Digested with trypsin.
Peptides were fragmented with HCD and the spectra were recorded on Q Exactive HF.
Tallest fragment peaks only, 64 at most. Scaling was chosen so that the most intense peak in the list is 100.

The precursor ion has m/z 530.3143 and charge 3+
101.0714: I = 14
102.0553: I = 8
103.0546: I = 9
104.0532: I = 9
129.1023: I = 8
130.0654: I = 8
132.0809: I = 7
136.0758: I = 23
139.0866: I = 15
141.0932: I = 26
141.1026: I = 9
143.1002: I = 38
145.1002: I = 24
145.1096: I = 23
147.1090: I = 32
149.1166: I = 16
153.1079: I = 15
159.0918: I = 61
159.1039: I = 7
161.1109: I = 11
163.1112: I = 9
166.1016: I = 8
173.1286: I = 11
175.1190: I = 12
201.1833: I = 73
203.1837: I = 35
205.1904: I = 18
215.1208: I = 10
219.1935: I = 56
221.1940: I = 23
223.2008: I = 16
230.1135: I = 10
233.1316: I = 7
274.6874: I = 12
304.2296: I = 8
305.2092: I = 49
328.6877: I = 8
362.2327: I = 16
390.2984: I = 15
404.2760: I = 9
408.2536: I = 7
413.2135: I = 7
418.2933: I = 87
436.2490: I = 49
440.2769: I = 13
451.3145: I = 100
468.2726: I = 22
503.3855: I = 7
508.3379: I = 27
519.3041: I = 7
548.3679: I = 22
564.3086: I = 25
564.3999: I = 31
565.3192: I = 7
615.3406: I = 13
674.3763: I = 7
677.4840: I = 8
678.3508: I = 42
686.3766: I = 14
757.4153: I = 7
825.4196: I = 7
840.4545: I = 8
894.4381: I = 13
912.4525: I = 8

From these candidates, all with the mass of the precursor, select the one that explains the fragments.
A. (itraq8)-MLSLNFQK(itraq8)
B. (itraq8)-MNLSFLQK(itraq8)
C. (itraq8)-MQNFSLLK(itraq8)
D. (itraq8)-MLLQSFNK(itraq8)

C - (itraq8)-MQNFSLLK(itraq8). b and y ion matches: 2 for A, 2 for B, 8 for C and 2 for D.

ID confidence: 0.99
Peak identities:
  451.31 y1
  436.25 b1
  305.21 tag ion
  678.35 b3
  564.40 y2
  564.31 b2
  101.07 immonium Q
  894.44 b5-H2O
  104.05 immonium M
  677.48 y3
  912.45 b5
  408.25 a1
  825.42 b4